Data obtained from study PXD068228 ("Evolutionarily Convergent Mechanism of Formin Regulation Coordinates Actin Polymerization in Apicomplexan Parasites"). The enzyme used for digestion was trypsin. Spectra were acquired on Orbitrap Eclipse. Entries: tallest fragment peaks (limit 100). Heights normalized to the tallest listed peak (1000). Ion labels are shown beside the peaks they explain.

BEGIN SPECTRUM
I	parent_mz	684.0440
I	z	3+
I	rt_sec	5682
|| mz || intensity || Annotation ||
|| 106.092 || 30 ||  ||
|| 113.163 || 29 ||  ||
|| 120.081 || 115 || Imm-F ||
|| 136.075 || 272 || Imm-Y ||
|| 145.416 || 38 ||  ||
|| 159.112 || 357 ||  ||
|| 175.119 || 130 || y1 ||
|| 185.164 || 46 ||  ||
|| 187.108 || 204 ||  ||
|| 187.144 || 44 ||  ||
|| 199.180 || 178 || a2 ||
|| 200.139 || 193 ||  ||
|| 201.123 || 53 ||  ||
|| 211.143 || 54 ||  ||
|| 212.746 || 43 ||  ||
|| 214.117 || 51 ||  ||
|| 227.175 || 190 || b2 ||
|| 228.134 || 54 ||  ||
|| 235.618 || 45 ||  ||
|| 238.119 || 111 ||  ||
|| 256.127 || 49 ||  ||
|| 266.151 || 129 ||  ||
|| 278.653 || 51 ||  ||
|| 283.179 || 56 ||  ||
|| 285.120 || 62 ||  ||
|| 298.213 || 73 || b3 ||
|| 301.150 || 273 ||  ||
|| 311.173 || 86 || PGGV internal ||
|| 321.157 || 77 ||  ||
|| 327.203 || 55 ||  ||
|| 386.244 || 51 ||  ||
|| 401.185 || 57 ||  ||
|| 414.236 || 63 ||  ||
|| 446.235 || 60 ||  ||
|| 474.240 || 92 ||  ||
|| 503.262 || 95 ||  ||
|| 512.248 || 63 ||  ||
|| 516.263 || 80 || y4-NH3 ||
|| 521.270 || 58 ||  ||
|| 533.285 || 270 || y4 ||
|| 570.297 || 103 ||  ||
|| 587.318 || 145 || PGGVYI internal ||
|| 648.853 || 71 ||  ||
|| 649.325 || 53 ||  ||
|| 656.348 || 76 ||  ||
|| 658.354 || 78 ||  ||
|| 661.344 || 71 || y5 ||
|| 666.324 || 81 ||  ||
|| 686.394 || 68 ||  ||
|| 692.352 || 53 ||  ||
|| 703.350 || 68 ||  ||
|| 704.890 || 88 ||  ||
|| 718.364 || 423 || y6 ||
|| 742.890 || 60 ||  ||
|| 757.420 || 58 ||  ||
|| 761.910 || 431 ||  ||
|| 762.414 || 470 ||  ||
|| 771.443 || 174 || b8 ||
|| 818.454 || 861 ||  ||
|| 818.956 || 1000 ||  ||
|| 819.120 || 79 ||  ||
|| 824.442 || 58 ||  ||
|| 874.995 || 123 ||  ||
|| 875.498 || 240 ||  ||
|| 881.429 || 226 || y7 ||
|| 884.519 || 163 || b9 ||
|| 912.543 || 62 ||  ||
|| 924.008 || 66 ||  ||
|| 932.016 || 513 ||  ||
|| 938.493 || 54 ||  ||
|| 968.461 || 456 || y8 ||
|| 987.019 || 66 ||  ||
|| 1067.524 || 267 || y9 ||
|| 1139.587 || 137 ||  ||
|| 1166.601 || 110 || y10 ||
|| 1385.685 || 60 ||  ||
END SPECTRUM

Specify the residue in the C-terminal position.
The residue is arginine (R).

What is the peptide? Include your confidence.
ILAPGGVYIVVSYGQPNFR (99%)

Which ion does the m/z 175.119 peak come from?
You are looking at y1 at m/z 175.119, which corresponds to the last residue (R), charge 1+.

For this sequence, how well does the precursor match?
Theory gives m/z 684.0422; the error is then +2.6 ppm.

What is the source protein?
Methyltransferase, putative (TGME49_310070, A0A125YVY6), residues 140 to 158.